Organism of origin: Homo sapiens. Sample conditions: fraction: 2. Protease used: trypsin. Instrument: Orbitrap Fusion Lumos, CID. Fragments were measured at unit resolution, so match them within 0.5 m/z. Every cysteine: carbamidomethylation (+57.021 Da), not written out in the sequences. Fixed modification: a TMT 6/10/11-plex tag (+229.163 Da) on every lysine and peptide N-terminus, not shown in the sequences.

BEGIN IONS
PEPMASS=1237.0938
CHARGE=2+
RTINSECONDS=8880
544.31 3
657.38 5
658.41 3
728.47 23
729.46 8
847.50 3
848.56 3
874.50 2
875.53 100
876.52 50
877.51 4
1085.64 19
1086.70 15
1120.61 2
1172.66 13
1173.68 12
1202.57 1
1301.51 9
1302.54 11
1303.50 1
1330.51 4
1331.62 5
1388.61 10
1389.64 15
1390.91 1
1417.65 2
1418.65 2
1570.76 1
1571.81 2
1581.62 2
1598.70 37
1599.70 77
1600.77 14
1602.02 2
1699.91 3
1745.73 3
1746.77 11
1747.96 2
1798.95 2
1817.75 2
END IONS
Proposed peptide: GQELAFPLSPDWQVDYESY
Estimated confidence: probable
Precursor mass error: +1.7 ppm
Intensity explained: 65%
Bonds covered: 7 of 18
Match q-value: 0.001
Protein: Elongation factor 1-gamma (EEF1G, P26641)
Protein positions: 379-397
Protein's organism: Homo sapiens
Cleavage: one end was not made by the enzyme
Fragment matches: b3 (544.31) | b4 (657.38) | b4 M+1 (658.41) | b5 (728.47) | b5 M+1 (729.46) | a6 (847.50) | b6 (875.53) | b6 M+1 (876.52) | b8 (1085.64) | b8 M+1 (1086.70) | b9 (1172.66) | b9 M+1 (1173.68) | y10 (1301.51) | y11 (1388.61) | b12 (1570.76) | y13 (1598.70) | y14 (1745.73)